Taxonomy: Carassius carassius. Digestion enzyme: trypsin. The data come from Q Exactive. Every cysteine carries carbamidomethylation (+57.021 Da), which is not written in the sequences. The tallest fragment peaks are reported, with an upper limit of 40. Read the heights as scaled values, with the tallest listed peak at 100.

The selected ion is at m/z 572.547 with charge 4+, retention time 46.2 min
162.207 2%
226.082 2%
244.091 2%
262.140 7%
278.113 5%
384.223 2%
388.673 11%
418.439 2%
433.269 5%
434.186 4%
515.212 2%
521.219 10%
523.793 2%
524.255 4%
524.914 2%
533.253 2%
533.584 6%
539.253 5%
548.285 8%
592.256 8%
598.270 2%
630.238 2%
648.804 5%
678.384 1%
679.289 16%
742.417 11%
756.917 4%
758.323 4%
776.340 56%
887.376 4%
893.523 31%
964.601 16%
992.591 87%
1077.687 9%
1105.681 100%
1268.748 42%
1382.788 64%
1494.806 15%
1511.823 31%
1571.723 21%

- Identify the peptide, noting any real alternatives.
  RRPTPATLVIYNEPSASGDDK (confident, 99%)

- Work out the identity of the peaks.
  226.08 -> int(NE-H2O); 244.09 -> int(NE); 262.14 -> y2; 278.11 -> int(YN); 388.67 -> y8(2+); 434.19 -> y4; 515.21 -> int(PSASGD); 521.22 -> y5; 592.26 -> y6; 679.29 -> y7; 758.32 -> y8-H2O; 776.34 -> y8; 887.38 -> y9-H2O; 893.52 -> b8; 964.60 -> a9; 992.59 -> b9; 1077.69 -> a10; 1105.68 -> b10; 1268.75 -> b11; 1382.79 -> b12; 1494.81 -> b13-NH3; 1511.82 -> b13